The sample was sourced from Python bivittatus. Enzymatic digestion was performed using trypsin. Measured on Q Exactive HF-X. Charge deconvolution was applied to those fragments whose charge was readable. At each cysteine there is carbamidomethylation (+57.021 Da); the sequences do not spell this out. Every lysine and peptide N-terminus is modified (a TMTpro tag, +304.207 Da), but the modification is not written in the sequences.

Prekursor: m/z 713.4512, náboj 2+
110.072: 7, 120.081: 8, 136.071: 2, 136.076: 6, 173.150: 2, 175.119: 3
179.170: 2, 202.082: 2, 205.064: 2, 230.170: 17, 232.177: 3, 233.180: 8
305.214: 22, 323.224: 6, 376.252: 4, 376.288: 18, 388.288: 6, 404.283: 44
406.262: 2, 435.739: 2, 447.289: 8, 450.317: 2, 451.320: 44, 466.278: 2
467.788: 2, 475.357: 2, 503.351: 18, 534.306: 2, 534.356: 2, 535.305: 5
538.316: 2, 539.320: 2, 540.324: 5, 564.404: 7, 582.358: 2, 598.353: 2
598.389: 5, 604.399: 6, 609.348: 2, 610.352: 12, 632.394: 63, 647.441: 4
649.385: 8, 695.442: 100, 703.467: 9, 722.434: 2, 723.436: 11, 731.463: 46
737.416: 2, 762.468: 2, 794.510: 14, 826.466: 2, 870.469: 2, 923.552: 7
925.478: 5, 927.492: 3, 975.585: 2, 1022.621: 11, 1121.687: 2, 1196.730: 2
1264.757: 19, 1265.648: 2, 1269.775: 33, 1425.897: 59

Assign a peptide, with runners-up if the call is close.
VVEVPFK
Confidence: 99%

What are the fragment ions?
120.081 -> Imm-F; 305.214 -> tag ion; 376.288 -> a(1); 404.283 -> b(1); 451.320 -> y(1); 475.357 -> a(2); 503.351 -> b(2); 598.389 -> y(2); 604.399 -> a(3); 632.394 -> b(3); 695.442 -> y(3); 703.467 -> a(4); 731.463 -> b(4); 794.510 -> y(4); 923.552 -> y(5); 975.585 -> b(6); 1022.621 -> y(6); 1425.897 -> parent

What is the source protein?
GMP reductase (GMPR2, A0A9F5N141), residues 290 to 296.

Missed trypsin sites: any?
No missed cleavages.

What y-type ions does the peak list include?
y1, y2, y3, y4, y5 and y6.